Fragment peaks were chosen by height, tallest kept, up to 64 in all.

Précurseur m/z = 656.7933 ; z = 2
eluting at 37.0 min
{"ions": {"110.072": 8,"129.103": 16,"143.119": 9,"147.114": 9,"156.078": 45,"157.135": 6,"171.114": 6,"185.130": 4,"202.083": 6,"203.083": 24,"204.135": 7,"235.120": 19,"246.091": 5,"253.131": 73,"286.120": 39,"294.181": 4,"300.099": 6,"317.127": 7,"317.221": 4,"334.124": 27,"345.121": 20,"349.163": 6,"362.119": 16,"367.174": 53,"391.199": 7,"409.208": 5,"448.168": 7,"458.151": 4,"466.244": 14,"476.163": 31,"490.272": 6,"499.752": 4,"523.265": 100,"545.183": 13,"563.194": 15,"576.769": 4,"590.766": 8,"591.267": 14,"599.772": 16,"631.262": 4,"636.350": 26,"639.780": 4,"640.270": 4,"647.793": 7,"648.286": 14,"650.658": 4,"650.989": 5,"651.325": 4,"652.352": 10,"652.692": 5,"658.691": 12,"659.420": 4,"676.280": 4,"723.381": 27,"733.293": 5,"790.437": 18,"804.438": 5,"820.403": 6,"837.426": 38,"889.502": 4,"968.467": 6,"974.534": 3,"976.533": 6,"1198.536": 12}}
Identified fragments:
156.078  y1 +H
253.131  y2 +P
367.174  y3 +N
466.244  y4 +V
523.265  y5 +G
636.350  y6 +L
723.381  y7 +S
837.426  y8 +N
968.467  y9 +M
345.121  b2 +[+43.0058]-N[+0.9840]W
476.163  b3 +M
235.120  y2-18
349.163  y3-18
820.403  y8-17
458.151  b3-18
317.127  a2
448.168  a3
647.793  p-18(2+)
648.286  p-17(2+)
143.119  int LG-28
171.114  int LG
202.083  int NS
246.091  int MN
110.072  Imm-H
Interpretation: [+43.0058]-N[+0.9840]WMNSLGVNPH - confident, 99%
PTMs: carbamylation on the N-terminus and deamidation on N1 | Mass error: +4.1 ppm | Matched intensity: 59% | From protein: Plastin-3 (PLS3, P13797) | Order not fixed by the main ion series: N1-W2

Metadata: Species: Homo sapiens. The fragmentation method was HCD.